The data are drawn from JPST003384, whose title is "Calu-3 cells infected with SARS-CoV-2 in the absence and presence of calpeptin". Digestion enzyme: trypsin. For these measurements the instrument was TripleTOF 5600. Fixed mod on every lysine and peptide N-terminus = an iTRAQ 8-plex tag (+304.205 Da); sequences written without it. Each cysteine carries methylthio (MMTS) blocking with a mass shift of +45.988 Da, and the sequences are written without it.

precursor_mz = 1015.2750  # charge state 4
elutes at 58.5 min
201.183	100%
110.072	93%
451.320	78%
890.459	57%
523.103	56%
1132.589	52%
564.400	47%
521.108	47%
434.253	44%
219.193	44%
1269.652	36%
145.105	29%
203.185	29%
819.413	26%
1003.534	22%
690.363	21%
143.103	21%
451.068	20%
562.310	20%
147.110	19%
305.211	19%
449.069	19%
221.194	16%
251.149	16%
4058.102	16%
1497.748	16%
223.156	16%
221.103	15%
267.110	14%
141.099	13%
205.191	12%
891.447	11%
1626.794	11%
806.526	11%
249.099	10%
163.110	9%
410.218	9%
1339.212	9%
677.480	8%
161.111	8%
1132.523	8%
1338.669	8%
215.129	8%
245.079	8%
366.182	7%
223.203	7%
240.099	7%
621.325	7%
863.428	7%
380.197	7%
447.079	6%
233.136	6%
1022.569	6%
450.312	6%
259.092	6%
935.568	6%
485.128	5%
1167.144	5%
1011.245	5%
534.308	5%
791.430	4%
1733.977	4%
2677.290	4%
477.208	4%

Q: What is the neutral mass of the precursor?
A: In daltons, 4057.071, from (m/z − 1.00728) × 4.

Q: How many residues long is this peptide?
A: 29 amino acid residues.

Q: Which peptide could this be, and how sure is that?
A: EQQEAIEHIDEVQNEIDRLNEQASEEILK 99%

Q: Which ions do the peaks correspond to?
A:
110.072,imm. H
451.320,y1
890.459,b5
1132.589,b7
564.400,y2
434.253,b1
1269.652,b8
819.413,b4
1003.534,b6
690.363,b3
562.310,b2
305.211,tag ion
251.149,internal HI
1497.748,b10
223.156,internal HI-CO
267.110,internal EH
1626.794,b11
806.526,y4
249.099,internal EH-H2O
677.480,y3
1338.669,y20^2+
863.428,b12^2+
259.092,internal EE
935.568,y5
1733.977,y12

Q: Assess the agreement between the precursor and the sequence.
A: The calculated m/z comes out at 1015.2748, for an error of +0.2 ppm.

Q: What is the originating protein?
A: Protein SET (SET, Q01105), residues 40 to 68.

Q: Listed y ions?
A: y1, y2, y3, y4, y5, y12 and y20.